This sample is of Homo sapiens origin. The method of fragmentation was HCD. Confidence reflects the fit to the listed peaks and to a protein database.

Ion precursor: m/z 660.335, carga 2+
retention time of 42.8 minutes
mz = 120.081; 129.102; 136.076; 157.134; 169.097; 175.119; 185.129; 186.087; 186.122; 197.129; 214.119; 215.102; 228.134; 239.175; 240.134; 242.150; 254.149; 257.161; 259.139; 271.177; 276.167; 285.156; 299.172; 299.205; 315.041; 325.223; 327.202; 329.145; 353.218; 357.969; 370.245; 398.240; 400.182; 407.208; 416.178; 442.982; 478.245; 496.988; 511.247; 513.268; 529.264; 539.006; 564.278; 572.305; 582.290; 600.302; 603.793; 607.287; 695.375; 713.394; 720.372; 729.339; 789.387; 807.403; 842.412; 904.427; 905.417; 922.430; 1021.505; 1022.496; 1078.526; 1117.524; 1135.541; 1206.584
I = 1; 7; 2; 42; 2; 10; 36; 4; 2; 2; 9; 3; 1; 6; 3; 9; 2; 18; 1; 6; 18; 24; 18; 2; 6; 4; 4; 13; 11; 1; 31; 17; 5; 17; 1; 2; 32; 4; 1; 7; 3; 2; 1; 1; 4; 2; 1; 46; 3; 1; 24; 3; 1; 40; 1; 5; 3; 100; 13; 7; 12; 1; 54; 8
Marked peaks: y1 = 175.12 | y2 = 276.17 | y3 = 407.21 | y4 = 478.25 | y5 = 607.29 | y6 = 720.37 | y7 = 807.40 | y8 = 922.43 | y9 = 1021.51 | y10 = 1078.53 | y11 = 1135.54 | y12 = 1206.58 | y12++ = 603.79 | b2 = 185.13 | b3 = 242.15 | b4 = 299.17 | b5 = 398.24 | b6 = 513.27 | b7 = 600.30 | y2-NH3 = 259.14 | y7-H2O = 789.39 | y8-H2O = 904.43 | y11-H2O = 1117.52 | b7-H2O = 582.29 | b8-H2O = 695.38 | a2 = 157.13 | a4 = 271.18 | a5 = 370.25 | a7 = 572.31 | int(AGG) = 186.09 | int(GGV) = 214.12 | int(VD) = 215.10 | int(AGGV) = 285.16 | int(GGVD) = 329.15
Putative peptide: LAGGVDSLEAMTR
Confidence in the match: 99%
Mods: none | Molecular formula: C54H94N16O20S | Matched intensity: 85% | Species: Homo sapiens | Order not fixed by the main ion series: none